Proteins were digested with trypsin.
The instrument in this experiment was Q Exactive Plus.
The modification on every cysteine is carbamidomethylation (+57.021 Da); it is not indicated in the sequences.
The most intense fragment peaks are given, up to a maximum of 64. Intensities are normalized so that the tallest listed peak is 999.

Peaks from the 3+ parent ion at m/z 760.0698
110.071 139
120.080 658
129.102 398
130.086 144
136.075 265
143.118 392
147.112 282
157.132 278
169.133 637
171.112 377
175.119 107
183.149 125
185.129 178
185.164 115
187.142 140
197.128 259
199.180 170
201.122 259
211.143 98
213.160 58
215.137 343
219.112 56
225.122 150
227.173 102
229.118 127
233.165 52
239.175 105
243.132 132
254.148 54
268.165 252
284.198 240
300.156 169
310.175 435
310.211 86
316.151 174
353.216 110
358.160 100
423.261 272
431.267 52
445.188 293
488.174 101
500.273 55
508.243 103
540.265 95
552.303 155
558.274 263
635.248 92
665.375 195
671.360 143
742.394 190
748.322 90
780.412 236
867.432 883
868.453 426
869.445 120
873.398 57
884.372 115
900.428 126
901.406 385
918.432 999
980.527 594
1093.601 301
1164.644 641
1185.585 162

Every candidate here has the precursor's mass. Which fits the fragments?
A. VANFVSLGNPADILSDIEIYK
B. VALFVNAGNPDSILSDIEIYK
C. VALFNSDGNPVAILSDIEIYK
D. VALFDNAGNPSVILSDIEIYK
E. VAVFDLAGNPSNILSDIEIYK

VALFNSDGNPVAILSDIEIYK, listed as C. Count of matched b and y ions: 11 for A, 13 for B, 15 for C, 13 for D and 11 for E.

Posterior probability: 99%
Explained peaks: 120.080 imm(F); 129.102 y1-H2O; 130.086 y1-NH3; 136.075 imm(Y); 143.118 a2; 147.112 y1; 157.132 int. AL-CO; 169.133 int. PV-CO; 171.112 b2; 185.129 int. AL; 197.128 int. PV; 199.180 int. IL-CO; 201.122 int. LS; 215.137 int. IE-CO; 225.122 int. IE-H2O; 227.173 int. IL; 229.118 int. DI; 243.132 int. IE; 268.165 int. PVA; 284.198 b3; 310.175 y2; 316.151 int. LSD; 358.160 int. DIE; 423.261 y3; 431.267 b4; 445.188 int. SDIE; 552.303 y4; 665.375 y5; 780.412 y6; 867.432 y7; 900.428 b9-H2O; 901.406 b9-NH3; 918.432 b9; 980.527 y8; 1093.601 y9; 1164.644 y10; 1185.585 b12